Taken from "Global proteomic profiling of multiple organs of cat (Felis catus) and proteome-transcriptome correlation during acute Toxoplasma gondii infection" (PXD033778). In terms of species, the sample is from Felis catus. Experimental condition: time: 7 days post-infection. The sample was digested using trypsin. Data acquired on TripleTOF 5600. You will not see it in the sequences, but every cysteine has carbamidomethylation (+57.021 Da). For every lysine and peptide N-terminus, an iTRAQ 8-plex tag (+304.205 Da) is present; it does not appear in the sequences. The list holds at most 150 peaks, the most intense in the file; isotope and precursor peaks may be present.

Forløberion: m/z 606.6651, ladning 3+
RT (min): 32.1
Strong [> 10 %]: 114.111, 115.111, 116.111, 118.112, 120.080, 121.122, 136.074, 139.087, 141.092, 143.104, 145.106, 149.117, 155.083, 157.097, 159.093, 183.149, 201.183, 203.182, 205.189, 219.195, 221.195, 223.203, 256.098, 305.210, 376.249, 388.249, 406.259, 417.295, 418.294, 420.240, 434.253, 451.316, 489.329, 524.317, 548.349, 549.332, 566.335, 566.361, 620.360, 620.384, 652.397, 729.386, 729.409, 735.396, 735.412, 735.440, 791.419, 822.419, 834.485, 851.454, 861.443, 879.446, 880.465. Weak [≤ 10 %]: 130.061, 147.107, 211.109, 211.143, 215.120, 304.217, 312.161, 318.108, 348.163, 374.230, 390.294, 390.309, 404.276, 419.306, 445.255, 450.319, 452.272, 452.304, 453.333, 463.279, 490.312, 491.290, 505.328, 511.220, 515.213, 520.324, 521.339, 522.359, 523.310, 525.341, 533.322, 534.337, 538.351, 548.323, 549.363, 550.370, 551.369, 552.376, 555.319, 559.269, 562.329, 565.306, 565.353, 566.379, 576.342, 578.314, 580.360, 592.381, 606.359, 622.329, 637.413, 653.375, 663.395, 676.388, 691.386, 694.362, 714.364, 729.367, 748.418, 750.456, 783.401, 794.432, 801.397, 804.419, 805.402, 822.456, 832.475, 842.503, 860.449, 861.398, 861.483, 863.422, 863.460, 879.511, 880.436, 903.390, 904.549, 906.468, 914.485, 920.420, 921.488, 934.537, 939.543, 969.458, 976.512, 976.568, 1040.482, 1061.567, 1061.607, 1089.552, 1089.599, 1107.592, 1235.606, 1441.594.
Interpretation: IMADSGPIYDK - secure
PTMs: only the fixed ones | Error: -6.6 ppm | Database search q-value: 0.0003 | Protein: Thrombospondin 1 (THBS1, A0ABI7YQD1) | Species: Felis catus
Annotation:
114.111,tag reporter
115.111,tag reporter
116.111,tag reporter
118.112,tag reporter
121.122,tag reporter
136.074,Y immonium
305.210,whole tag
318.108,int(MAD)
390.309,a1
418.294,b1
451.316,y1
521.339,a2
548.323,y2-H2O
549.332,b2
566.335,y2
592.381,a3
620.384,b3
729.409,y3
735.396,b4
794.432,a5
804.419,b5-H2O
822.419,b5
842.503,y4
851.454,a6
861.443,b6-H2O
879.446,b6
939.543,y5
976.512,b7
1089.599,b8